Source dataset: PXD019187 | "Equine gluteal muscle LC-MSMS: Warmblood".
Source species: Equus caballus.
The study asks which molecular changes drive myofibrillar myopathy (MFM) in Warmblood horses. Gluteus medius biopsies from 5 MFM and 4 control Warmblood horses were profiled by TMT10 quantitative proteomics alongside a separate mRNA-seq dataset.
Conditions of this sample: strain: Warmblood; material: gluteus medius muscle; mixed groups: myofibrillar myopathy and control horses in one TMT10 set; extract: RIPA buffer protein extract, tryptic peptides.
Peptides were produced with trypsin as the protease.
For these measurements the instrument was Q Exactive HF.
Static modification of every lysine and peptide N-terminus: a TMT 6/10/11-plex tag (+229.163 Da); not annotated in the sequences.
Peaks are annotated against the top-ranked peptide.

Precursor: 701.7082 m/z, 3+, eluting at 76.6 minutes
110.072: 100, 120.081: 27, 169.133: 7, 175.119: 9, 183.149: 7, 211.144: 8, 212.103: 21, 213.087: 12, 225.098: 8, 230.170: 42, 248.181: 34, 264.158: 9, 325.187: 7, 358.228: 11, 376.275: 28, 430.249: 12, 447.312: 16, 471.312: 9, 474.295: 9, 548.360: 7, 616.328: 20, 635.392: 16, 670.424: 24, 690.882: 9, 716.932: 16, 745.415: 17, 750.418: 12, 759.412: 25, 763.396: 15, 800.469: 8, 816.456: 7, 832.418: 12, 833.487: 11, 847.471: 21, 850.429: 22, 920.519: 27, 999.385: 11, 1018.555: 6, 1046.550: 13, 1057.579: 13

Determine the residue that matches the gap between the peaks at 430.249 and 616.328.
Taking the difference yields 186.079, in agreement with tryptophan (W), residue mass 186.079.

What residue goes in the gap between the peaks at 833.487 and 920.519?
The observed gap, 87.032, agrees with the residue mass of serine (S), 87.032.

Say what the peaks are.
175.119,y1
670.424,y6
833.487,y7
920.519,y8
1057.579,y9
430.249,b2
616.328,b3
763.396,b4
850.429,b5
1046.550,b7
816.456,y7-NH3
832.418,b5-H2O
1018.555,a7
183.149,internal PL-CO
211.144,internal PL
225.098,internal HS
110.072,imm. H
120.081,imm. F
230.170,tag ion

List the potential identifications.
- EAWFSPVHSYPLLATR | almost certain, 99%

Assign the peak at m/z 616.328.
Ion b3 is the peak at m/z 616.328: the first 3 residues (EAW), charge 1+.

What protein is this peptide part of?
Syntrophin beta 1 (SNTB1, A0A5F5PNE8), residues 400 to 415.

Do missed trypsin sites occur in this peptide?
It has none.